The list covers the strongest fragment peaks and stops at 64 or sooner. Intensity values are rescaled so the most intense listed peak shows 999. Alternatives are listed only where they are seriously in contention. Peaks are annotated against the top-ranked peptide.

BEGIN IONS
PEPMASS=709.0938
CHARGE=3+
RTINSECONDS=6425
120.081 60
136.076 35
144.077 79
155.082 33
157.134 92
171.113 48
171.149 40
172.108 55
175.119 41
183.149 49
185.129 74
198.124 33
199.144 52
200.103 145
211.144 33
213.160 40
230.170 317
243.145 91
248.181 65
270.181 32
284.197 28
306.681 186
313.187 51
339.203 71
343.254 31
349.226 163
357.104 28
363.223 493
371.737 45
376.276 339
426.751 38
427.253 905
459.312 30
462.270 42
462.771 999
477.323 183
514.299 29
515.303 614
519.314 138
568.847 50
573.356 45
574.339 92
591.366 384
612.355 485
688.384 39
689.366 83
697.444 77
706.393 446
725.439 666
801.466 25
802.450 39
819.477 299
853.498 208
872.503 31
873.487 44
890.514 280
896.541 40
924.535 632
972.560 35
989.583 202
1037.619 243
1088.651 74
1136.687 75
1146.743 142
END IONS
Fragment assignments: 376.276 -> y1 | 477.323 -> y2 | 591.366 -> y3 | 706.393 -> y4 | 819.477 -> y5 | 890.514 -> y6 | 989.583 -> y7 | 1088.651 -> y8 | 343.254 -> b1 | 515.303 -> b3 | 612.355 -> b4 | 725.439 -> b5 | 853.498 -> b6 | 924.535 -> b7 | 1037.619 -> b8 | 1136.687 -> b9 | 459.312 -> y2-H2O | 573.356 -> y3-H2O | 574.339 -> y3-NH3 | 688.384 -> y4-H2O | 689.366 -> y4-NH3 | 801.466 -> y5-H2O | 802.450 -> y5-NH3 | 872.503 -> y6-H2O | 873.487 -> y6-NH3 | 972.560 -> y7-NH3 | 697.444 -> a5 | 896.541 -> a7 | 157.134 -> int AL-CO | 171.113 -> int VA | 171.149 -> int VV-CO | 172.108 -> int QA-CO | 183.149 -> int PI-CO | 185.129 -> int AL | 199.144 -> int VV | 200.103 -> int QA | 211.144 -> int PI | 213.160 -> int LV | 270.181 -> int VVA | 284.197 -> int ALV | 313.187 -> int IQA | 339.203 -> int PIQ | 230.170 -> cleaved tag
ID: (+229.16)-IGDPIQALVVAIDNTK(+229.16)
Match confidence: confident, 99%
Modified residues: a TMT 6/10/11-plex tag on the N-terminus and a TMT 6/10/11-plex tag on K16; Share of listed intensity explained: 65%; Bonds covered: 14 of 15; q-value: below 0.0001; Species: Synechococcus elongatus; Neutral mass: 2124.260 Da; Order taken from the database: G2-D3

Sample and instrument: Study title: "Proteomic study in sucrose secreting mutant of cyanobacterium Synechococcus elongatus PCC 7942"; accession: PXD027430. Sample organism: Synechococcus elongatus PCC 7942 = FACHB-805. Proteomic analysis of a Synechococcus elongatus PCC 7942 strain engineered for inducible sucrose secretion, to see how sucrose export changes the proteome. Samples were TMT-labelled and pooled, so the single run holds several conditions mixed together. The enzyme used for digestion was trypsin. Data were collected on Q Exactive HF.